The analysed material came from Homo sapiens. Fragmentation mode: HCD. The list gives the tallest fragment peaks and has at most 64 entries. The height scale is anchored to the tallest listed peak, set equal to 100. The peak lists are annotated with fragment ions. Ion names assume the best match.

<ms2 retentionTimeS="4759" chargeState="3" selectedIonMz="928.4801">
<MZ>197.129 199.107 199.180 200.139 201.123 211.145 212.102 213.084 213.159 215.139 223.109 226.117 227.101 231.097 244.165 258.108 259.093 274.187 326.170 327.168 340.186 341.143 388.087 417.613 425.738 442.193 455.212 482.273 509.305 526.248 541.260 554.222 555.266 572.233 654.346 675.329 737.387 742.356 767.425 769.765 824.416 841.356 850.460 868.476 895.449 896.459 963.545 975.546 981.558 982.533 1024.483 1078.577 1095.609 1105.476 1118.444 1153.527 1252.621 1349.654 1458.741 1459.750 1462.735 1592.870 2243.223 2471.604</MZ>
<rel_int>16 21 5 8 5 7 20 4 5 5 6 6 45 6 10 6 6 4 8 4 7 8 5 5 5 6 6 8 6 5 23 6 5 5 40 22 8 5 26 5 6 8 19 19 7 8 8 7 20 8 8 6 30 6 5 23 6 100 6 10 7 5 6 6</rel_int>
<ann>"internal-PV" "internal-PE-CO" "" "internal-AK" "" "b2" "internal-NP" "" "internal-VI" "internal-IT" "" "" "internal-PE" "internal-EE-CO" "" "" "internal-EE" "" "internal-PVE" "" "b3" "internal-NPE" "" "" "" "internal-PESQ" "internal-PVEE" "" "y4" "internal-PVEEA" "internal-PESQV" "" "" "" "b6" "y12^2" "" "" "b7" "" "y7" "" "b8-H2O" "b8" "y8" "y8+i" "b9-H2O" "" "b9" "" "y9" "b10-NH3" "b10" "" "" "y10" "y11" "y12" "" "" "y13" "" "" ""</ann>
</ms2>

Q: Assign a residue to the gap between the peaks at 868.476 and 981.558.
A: They sit 113.082 apart, and that matches leucine or isoleucine (L/I) (residue mass 113.084).

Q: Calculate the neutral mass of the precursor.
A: 2782.418 Da, from (m/z − 1.00728) × 3.

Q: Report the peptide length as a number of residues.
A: Number of residues: 25.

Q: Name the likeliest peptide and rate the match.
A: IPESQVITINPELPVEEAAEDYAKK
Conf.: 0.90
Other contenders: PIESQVITINPELPVEEAAEDYAKK (0.05)
These differ by one swap of neighbours.

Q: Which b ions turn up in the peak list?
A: b2, b3, b6, b7, b8, b9 and b10.

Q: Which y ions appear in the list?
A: y4, y7, y8, y9, y10, y11, y12 and y13.

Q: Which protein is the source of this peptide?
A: 6-phosphogluconolactonase (PGLS, O95336), residues 105 to 129.